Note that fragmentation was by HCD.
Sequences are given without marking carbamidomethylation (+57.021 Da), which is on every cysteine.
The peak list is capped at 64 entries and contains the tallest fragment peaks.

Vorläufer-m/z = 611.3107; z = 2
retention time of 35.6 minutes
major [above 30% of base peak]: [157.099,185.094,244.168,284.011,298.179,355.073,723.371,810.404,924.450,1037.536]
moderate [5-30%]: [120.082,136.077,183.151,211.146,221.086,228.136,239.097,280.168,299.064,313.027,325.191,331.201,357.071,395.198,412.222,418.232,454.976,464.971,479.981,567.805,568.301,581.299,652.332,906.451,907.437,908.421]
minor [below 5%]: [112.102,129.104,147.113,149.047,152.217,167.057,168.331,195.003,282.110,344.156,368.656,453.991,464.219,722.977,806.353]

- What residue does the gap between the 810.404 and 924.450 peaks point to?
  The match is asparagine (N): gap 114.046, residue mass 114.043.

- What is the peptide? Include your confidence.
    SPLNSAAYSSPK (confidence 0.99)

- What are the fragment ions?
  129.104 → y(1)-H2O
136.077 → imm(Y)
147.113 → y(1)
157.099 → a(2)
183.151 → internal-PL-CO
185.094 → b(2)
211.146 → internal-PL
228.136 → internal-LN
244.168 → y(2)
280.168 → b(3)-H2O
298.179 → b(3)
325.191 → internal-PLN
331.201 → y(3)
395.198 → b(4)-NH3
412.222 → b(4)
418.232 → y(4)
581.299 → y(5)
652.332 → y(6)
723.371 → y(7)
810.404 → y(8)
924.450 → y(9)
1037.536 → y(10)

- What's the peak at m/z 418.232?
  m/z 418.232 represents y(4), namely the last 4 residues (SSPK), charge 1+.

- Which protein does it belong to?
  Erythroid transcription factor (GATA1, P15976), residues 178 to 189.

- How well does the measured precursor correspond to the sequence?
  The expected m/z is 611.3091, making the error +2.6 ppm.